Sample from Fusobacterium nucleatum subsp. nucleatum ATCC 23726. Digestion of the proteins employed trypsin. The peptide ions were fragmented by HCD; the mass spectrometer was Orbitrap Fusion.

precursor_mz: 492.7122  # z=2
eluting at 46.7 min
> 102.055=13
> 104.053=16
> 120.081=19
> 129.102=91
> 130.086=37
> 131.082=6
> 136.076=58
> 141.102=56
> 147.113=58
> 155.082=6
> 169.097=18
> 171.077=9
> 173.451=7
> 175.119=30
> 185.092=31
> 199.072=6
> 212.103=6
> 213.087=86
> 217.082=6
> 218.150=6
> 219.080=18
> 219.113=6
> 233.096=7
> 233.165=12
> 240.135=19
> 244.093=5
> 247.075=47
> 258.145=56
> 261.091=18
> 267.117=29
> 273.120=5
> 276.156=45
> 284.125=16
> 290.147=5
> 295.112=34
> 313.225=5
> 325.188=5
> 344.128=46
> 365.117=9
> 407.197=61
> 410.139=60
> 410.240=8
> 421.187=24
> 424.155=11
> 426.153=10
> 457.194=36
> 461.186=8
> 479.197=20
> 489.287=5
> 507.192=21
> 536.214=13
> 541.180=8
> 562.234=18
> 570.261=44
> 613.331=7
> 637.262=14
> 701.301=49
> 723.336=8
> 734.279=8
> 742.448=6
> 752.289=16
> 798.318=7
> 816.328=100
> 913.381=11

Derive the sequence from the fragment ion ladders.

From precursor m/z 492.7122 and charge 2+, the neutral mass comes to 983.410 Da.

Reading the y ions from the C-terminus, with water plus a proton (19.018) as the start:
y1 147.113: +128.095 = K
y2 276.156: +129.043 = E
y3 407.197: +131.041 = M
y4 570.261: +163.064 = Y
y5 701.301: +131.040 = M
y6 816.328: +115.027 = D
y7 913.381: +97.053 = P
Final y -> MH+: 71.04 = A

b series from the N-terminal end, starting value H+ (1.007):
b2 169.097: +168.090 = possibly A + P
b3 284.125: +115.028 = D

The matched peptide reads APDMYMEK and has a calculated mass of 983.409 Da.

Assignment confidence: 0.99
Fragment assignments: [(147.113, "y1"), (276.156, "y2"), (407.197, "y3"), (570.261, "y4"), (701.301, "y5"), (816.328, "y6"), (913.381, "y7"), (457.194, "y7²⁺"), (169.097, "b2"), (284.125, "b3"), (129.102, "y1-H2O"), (130.086, "y1-NH3"), (258.145, "y2-H2O"), (798.318, "y6-H2O"), (141.102, "a2"), (185.092, "internal PD-CO"), (213.087, "internal PD"), (219.080, "internal DM-CO"), (233.096, "internal ME-CO"), (247.075, "internal DM"), (261.091, "internal ME"), (267.117, "internal MY-CO"), (295.112, "internal MY"), (344.128, "internal PDM"), (410.139, "internal DMY"), (424.155, "internal YME"), (426.153, "internal MYM"), (507.192, "internal PDMY"), (541.180, "internal DMYM"), (102.055, "imm. E"), (104.053, "imm. M"), (136.076, "imm. Y")]
Apparently also in the isolation window: KAINEGIDTDMDR, charge 3, m/z 493.24; its peaks: y1 175.119, y2 290.147, b3 313.225, y3 421.187, y4 536.214, b6 613.331, y5 637.262, y6 752.289